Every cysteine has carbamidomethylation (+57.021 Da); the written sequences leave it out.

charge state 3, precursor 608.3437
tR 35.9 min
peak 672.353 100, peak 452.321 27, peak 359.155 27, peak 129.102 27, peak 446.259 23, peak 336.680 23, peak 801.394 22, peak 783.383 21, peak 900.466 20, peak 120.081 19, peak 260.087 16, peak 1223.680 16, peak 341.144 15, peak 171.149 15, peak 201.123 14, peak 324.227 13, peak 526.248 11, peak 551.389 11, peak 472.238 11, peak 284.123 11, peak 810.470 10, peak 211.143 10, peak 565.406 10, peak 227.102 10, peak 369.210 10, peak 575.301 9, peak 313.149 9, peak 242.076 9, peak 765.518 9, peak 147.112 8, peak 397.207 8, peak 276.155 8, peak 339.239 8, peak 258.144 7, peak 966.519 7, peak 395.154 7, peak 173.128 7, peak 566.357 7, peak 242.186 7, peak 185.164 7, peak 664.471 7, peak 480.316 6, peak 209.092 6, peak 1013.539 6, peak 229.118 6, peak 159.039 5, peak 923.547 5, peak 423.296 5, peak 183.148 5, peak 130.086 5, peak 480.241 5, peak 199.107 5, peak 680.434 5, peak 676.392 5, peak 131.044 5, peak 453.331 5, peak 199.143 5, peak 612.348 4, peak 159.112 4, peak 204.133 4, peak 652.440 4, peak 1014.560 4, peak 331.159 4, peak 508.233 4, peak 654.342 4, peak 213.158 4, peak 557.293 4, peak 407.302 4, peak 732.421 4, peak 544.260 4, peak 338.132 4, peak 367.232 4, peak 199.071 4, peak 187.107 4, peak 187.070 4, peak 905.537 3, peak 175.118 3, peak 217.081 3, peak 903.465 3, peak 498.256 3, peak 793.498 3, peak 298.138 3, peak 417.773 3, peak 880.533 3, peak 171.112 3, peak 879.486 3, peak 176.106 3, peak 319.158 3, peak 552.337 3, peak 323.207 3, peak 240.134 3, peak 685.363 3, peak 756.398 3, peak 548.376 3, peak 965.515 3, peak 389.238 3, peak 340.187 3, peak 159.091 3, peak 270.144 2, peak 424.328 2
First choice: (+43.01)-DTVIKPLLVEPEGLEK, probability 0.90
Formula: C82H139N19O27; Monoisotopic mass: 1822.0088 Da; Error: +0.3 ppm; Explained intensity: 71%; Cleavages seen: 14 of 15; Taxon: Homo sapiens; Stretches of unproven order: P6-L7
Annotation:
m/z 147.11: y1
m/z 276.16: y2
m/z 389.24: y3
m/z 446.26: y4
m/z 575.30: y5
m/z 672.35: y6
m/z 336.68: y6(2+)
m/z 801.39: y7
m/z 900.47: y8
m/z 1013.54: y9
m/z 1223.68: y11
m/z 612.35: y11(2+)
m/z 676.39: y12(2+)
m/z 159.04: b1
m/z 260.09: b2
m/z 359.16: b3
m/z 472.24: b4
m/z 810.47: b7
m/z 923.55: b8
m/z 129.10: y1-18
m/z 130.09: y1-17
m/z 258.14: y2-18
m/z 557.29: y5-18
m/z 654.34: y6-18
m/z 783.38: y7-18
m/z 242.08: b2-18
m/z 341.14: b3-18
m/z 340.19: b6-18(2+)
m/z 905.54: b8-18
m/z 131.04: a1
m/z 331.16: a3
m/z 171.11: internal-GL
m/z 173.13: internal-TV-28
m/z 183.15: internal-PL-28
m/z 185.16: internal-VI-28
m/z 187.07: internal-EG
m/z 199.11: internal-EP-28
m/z 201.12: internal-TV
m/z 209.09: internal-EP-18
m/z 211.14: internal-PL
m/z 213.16: internal-VI
m/z 227.10: internal-EP
m/z 229.12: internal-VE
m/z 242.19: internal-IK
m/z 284.12: internal-PEG
m/z 324.23: internal-PLL
m/z 339.24: internal-IKP
m/z 397.21: internal-PEGL
m/z 423.30: internal-PLLV
m/z 452.32: internal-IKPL
m/z 526.25: internal-PEGLE
m/z 552.34: internal-PLLVE

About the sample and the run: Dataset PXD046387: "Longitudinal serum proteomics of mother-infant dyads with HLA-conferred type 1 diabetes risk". The sample derives from Homo sapiens. Serum diluted in 8 M urea, reduced (DTT), alkylated (IAA), trypsin digested, SepPak desalted; 500 ng on EASY-nLC 1200 with 40 cm C18 column, Q Exactive HF, data-dependent top-15 HCD. Sample conditions: material: serum; clinical group: HLA-conferred type 1 diabetes risk; time: time of delivery. The digest was prepared with trypsin. Instrument: Q Exactive HF, HCD.